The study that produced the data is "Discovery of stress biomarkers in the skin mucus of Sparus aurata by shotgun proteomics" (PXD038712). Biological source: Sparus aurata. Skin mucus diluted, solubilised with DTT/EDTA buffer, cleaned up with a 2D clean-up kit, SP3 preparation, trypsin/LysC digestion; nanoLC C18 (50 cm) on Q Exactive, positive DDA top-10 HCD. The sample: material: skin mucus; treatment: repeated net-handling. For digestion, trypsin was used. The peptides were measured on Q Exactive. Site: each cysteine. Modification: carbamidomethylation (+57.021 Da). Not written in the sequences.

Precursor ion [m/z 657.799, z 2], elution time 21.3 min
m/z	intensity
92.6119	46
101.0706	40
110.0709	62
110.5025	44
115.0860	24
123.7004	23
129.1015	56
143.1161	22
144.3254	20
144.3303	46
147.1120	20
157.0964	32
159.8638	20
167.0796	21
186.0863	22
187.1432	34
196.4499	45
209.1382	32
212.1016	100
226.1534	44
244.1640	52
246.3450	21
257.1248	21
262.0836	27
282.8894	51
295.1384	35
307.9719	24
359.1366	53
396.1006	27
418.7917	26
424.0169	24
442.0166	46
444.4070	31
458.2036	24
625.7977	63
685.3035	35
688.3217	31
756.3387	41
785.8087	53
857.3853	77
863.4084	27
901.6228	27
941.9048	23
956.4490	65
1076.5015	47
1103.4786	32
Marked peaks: 212.1016 b2, 857.3853 y8, 956.4490 y9, 625.7977 p-64(2+), 110.0709 imm H, 129.1015 y1-18, 359.1366 b3, 244.1640 y2, 226.1534 y2-18, 756.3387 y7, 295.1384 b3-64, 685.3035 y6, 1103.4786 y10, 458.2036 b4, 147.1120 y1
Likeliest peptide: PNM(ox)VTAGHSCPK
Conf.: near certain, 99%
Also possible: none
Molecular formula: C53H87N17O18S2 | Calculated mass: 1313.5856 Da | Share of listed intensity explained: 44% | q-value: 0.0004 | Source protein: Fructose-bisphosphate aldolase (ALDOA, A0A671VEZ0) | Protein positions: 231-242 | Species: Sparus aurata | Observed mass: 1313.583 Da